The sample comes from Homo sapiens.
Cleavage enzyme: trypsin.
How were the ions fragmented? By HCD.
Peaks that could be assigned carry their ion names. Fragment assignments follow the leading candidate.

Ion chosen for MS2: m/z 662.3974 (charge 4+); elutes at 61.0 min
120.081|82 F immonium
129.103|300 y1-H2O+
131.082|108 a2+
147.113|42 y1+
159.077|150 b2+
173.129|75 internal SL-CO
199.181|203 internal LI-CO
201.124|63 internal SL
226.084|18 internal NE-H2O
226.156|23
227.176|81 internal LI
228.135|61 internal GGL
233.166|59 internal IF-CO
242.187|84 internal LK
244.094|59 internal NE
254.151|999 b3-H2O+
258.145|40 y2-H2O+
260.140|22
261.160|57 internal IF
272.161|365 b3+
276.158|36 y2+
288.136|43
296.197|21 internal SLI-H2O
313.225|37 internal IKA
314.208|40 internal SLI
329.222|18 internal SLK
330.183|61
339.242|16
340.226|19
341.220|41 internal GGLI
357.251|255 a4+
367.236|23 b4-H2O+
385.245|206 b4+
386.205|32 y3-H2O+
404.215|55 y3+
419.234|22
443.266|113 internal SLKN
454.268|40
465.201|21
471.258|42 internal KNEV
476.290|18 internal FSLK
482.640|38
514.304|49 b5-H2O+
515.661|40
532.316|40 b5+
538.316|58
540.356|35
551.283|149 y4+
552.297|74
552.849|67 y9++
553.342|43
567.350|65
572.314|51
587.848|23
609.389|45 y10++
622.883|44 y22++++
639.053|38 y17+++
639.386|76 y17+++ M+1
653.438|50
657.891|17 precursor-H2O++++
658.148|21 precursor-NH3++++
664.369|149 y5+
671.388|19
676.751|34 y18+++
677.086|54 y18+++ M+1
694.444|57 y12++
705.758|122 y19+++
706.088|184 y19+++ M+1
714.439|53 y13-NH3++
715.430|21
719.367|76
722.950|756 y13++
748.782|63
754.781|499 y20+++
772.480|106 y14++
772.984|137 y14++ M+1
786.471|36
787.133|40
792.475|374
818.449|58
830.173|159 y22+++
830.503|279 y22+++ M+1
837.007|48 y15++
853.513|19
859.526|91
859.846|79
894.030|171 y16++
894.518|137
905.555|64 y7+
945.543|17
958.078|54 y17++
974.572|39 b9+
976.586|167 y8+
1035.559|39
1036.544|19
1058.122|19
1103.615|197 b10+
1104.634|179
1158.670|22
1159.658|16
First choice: ASLIFSLKNEVGGLIKALKIFQEK - 99%
Chemical formula: C124H208N30O33
Monoisotopic mass: 2645.5520 Da
Precursor mass error: +3.2 ppm
Matched intensity: 79%
Protein: Tryptophan 5-hydroxylase 1 (TPH1, P17752)
Protein positions: 18-41
Observed mass: 2645.560 Da
Order not fixed by the main ion series: A1-S2, G13-L14, L18-K19